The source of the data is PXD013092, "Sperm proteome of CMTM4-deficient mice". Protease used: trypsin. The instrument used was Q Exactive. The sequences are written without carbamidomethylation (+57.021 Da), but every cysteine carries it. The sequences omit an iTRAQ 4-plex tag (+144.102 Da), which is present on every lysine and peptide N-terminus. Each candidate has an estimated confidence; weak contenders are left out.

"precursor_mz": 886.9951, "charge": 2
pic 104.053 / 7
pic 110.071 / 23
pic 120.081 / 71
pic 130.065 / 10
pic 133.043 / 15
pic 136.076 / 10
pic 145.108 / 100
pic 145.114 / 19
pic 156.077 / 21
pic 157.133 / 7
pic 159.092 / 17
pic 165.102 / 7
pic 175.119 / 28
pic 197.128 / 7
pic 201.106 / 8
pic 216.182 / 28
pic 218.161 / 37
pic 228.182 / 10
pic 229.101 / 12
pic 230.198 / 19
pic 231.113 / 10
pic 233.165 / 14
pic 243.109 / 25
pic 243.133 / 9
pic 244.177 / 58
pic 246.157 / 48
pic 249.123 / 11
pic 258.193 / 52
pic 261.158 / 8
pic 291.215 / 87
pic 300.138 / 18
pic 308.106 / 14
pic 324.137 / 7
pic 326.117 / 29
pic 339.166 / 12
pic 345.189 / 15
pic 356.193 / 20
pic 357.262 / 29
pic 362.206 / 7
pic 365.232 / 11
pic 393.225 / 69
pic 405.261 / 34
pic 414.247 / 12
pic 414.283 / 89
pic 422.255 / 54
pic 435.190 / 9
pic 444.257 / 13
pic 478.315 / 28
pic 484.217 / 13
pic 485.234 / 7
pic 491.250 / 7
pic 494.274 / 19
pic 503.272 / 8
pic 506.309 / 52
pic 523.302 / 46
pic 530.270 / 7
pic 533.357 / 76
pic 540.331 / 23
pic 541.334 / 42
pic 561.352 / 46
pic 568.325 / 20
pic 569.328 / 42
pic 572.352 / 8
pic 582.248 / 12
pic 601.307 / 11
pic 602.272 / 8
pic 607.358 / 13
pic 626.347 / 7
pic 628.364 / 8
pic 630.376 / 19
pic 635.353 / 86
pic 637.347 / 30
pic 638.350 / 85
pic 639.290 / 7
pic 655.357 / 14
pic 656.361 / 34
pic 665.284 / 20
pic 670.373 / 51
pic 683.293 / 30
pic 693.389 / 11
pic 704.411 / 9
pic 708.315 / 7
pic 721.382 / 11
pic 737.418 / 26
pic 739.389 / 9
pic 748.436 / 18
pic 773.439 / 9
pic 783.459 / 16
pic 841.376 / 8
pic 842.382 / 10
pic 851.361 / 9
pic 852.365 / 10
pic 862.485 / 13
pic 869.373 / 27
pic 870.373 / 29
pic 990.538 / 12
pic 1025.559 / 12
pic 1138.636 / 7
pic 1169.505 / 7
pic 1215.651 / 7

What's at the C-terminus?
K (lysine).

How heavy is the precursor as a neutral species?
1771.976 Da, the result of (m/z minus 1.00728) times 2.

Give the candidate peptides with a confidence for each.
TFIEINQIFTMK (firm)

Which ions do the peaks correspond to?
- M immonium, 104.053
- F immonium, 120.081
- intact tag, 145.108
- a1, 218.161
- b1, 246.157
- y1, 291.215
- int. INQ, 356.193
- int. IFT, 362.206
- a2, 365.232
- b2, 393.225
- y2, 422.255
- a3, 478.315
- int. EINQ, 485.234
- b3, 506.309
- y3, 523.302
- a4, 607.358
- b4, 635.353
- y4, 670.373
- b5, 748.436
- y5, 783.459
- b6, 862.485
- b7, 990.538
- y7, 1025.559
- y8, 1138.636

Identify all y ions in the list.
y1, y2, y3, y4, y5, y7 and y8.

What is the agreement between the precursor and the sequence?
Error -1.7 ppm vs. calculated m/z 886.9966.

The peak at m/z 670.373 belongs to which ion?
m/z 670.373 is identified as y4, representing the last 4 residues (FTMK), charge 1+.